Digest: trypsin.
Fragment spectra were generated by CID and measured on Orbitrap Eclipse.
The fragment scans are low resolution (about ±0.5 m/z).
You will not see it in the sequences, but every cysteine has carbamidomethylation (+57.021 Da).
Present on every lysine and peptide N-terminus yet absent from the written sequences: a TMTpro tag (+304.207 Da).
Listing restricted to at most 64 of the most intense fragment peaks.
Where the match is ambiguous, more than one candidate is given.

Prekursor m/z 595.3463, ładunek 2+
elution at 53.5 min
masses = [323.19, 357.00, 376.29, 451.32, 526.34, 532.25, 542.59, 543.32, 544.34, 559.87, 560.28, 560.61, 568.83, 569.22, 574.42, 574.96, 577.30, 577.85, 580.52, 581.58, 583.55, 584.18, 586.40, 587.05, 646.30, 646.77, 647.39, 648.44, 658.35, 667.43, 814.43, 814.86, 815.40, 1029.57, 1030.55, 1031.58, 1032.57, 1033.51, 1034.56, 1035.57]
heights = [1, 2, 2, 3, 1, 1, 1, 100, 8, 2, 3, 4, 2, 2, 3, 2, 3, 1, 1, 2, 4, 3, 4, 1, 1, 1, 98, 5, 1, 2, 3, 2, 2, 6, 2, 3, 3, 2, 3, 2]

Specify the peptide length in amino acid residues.
Length: 9 residues.

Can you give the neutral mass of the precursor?
1188.678 Da [(m/z − 1.00728) × 2].

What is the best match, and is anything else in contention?
AGVDPASLR
Est. probability: 99%
Other candidates: none found

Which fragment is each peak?
  543.32 y5+
  814.43 y8+
  376.29 b1+
  647.39 b4+
  586.40 precursor-H2O++
  544.34 y5+ isotope
  648.44 b4+ isotope

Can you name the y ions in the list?
y5 and y8.